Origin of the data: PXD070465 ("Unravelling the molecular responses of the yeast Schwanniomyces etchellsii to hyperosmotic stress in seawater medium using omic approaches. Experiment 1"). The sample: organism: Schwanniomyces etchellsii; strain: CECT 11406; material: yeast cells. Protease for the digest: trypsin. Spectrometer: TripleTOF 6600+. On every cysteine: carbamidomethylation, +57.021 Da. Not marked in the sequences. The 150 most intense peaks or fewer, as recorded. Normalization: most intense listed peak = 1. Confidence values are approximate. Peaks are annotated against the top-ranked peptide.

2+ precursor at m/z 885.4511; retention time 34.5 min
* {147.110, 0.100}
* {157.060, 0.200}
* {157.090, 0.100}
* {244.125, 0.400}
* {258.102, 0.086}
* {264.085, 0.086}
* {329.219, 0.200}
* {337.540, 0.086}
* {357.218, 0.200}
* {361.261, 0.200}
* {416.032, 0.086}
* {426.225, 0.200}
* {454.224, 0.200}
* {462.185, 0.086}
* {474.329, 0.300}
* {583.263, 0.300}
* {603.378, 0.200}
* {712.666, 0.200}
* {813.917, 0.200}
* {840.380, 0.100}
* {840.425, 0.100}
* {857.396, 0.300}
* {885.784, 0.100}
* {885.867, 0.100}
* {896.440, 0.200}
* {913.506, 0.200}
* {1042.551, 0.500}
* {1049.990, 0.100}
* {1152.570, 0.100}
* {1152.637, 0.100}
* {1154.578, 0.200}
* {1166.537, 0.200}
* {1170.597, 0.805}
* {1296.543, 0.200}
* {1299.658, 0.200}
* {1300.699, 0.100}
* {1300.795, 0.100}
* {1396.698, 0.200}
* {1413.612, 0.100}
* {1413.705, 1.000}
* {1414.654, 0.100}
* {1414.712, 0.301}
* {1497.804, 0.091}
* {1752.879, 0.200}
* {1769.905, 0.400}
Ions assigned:
* 474.33 = y4
* 603.38 = y5 +E
* 913.51 = y7 +FY
* 1042.55 = y8 +E
* 1170.60 = y9 +Q
* 1299.66 = y10 +E
* 1413.71 = y11 +N
* 244.13 = b3 +SGV
* 357.22 = b4 +L
* 857.40 = b8
* 454.22 = b5-17
* 583.26 = b6-17
* 840.38 = b8-17
* 329.22 = a4
* 1769.91 = precursor
* 1414.71 = y11 13C
Top candidate: SGVLNEQEFYELLTK [almost certain, 99%]
Calculated monoisotopic mass: 1768.8883 Da; Mass error: -0.4 ppm; Matched intensity: 59%; Bond coverage: 8 of 14; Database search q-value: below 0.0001